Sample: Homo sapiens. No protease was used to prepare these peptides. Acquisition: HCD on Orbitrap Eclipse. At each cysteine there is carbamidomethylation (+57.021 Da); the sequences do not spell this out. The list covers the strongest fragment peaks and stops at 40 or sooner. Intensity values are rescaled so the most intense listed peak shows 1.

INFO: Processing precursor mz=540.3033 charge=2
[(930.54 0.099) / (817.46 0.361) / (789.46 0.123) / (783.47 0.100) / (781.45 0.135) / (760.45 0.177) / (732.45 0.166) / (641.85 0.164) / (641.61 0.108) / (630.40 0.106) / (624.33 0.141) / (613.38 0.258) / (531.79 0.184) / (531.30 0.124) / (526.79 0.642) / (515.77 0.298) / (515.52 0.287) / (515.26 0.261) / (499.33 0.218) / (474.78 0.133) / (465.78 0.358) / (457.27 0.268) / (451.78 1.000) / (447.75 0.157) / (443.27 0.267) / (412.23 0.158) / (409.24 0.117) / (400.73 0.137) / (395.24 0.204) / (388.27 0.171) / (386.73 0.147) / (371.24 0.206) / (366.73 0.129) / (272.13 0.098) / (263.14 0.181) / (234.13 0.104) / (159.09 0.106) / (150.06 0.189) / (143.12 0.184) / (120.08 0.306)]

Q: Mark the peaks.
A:
150.06 y1+
263.14 y2+
371.24 b3+
499.33 b4+
613.38 b5+
760.45 b6+
817.46 b7+
409.24 b7++
930.54 b8+
465.78 b8++
457.27 b8-NH3++
732.45 a6+
531.30 prec-H2O++
531.79 prec-NH3++
120.08 immonium F

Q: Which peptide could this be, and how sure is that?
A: RTLKNFGLM
Probability correct: 99%

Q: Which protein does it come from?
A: Mammaglobin-B (SCGB2A1, O75556), residues 72 to 80.

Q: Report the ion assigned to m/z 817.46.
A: m/z 817.46 represents b7+, namely the first 7 residues (RTLKNFG), charge 1+.

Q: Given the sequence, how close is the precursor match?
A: The computed m/z is 540.3051; the error is therefore -3.4 ppm.